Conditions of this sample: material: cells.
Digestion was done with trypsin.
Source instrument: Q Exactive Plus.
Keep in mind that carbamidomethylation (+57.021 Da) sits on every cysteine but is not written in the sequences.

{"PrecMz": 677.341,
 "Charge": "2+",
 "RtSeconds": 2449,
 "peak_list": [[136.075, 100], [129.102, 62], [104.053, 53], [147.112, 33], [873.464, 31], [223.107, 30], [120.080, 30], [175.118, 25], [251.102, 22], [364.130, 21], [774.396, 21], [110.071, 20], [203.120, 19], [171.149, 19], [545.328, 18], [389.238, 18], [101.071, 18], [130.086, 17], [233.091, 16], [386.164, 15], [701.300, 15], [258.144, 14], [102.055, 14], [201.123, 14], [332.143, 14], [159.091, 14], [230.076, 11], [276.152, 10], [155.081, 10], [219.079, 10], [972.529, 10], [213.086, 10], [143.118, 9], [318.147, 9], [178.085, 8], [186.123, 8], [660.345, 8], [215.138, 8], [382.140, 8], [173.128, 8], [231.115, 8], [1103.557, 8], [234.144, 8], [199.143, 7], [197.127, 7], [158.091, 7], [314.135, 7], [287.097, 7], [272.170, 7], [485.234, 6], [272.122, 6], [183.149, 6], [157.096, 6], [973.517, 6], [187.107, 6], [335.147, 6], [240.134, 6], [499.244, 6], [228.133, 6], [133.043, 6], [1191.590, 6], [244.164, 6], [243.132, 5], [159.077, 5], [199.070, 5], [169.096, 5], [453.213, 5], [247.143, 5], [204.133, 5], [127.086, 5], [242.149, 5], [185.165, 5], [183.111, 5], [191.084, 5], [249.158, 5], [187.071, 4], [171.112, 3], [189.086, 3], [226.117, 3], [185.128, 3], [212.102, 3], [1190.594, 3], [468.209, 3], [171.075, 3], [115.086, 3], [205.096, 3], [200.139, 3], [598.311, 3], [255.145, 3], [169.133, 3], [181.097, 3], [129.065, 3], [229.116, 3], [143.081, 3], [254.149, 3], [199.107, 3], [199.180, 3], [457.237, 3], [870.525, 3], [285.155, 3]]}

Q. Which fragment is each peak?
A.
102.055	E immonium
104.053	M immonium
129.102	y1-H2O
130.086	y1-NH3
136.075	Y immonium
147.112	y1
157.096	internal GV
171.149	internal VV-CO
191.084	internal SM-CO
199.143	internal VV
203.120	internal MV-CO
215.138	internal IE-CO
219.079	internal SM
223.107	a2
230.076	internal ND
231.115	internal MV
233.091	b2-H2O
243.132	internal IE
251.102	b2
258.144	y2-H2O
272.122	internal DGV
276.152	y2
287.097	internal NDG
318.147	internal SMV
364.130	b3-H2O
382.140	b3
386.164	internal VNDG
389.238	y3
545.328	y5
660.345	y6
774.396	y7
873.464	y8
972.529	y9
1103.557	y10
1190.594	y11

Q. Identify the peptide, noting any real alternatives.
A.
#1 YSMVVNDGVIEK (high)

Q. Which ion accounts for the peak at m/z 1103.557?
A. The annotation at m/z 1103.557 is y10, which stands for the last 10 residues (MVVNDGVIEK), charge 1+.

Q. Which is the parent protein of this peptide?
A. Peroxiredoxin (PHATRDRAFT_22388, B7G6X0), residues 188 to 199.

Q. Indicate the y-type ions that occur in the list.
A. y1, y2, y3, y5, y6, y7, y8, y9, y10 and y11.

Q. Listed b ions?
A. b2 and b3.